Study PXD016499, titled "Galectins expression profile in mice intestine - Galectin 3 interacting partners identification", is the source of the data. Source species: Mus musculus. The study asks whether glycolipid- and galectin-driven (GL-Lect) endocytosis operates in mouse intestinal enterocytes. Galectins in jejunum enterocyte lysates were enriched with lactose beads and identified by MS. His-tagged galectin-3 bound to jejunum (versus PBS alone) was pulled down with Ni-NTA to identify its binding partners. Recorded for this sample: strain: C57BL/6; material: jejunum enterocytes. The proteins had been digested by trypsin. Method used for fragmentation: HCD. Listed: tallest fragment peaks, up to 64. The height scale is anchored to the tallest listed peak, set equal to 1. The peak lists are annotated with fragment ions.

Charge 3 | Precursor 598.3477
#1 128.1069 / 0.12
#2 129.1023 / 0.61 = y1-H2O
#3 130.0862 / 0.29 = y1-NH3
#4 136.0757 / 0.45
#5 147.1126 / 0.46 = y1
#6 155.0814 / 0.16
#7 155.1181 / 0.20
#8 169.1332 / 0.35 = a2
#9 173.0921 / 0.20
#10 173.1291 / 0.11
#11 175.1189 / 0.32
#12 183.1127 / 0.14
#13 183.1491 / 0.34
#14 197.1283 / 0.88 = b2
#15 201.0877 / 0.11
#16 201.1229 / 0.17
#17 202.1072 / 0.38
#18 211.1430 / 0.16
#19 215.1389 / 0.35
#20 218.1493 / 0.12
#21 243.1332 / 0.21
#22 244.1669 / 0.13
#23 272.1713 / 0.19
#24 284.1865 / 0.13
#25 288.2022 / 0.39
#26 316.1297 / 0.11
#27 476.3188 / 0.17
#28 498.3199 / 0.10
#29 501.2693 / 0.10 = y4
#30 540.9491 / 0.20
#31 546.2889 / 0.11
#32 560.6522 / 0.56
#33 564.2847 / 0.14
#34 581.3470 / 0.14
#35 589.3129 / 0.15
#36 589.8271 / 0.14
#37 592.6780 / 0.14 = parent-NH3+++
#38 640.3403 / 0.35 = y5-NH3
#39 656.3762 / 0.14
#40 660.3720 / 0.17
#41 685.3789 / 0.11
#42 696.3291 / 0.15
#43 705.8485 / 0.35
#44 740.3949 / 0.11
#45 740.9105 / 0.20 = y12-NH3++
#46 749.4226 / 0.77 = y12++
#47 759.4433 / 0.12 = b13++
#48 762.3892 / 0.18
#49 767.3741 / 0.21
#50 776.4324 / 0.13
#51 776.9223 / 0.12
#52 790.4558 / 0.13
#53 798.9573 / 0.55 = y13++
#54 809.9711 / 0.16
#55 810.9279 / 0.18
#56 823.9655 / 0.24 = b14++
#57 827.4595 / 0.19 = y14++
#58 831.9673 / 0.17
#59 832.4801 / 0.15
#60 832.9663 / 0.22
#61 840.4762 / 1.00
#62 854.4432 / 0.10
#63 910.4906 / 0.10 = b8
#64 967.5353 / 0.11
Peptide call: (+26.02)-LGVSIREELLRPQEK
Estimated confidence: tentative, 55%
Neutral mass: 1792.021 Da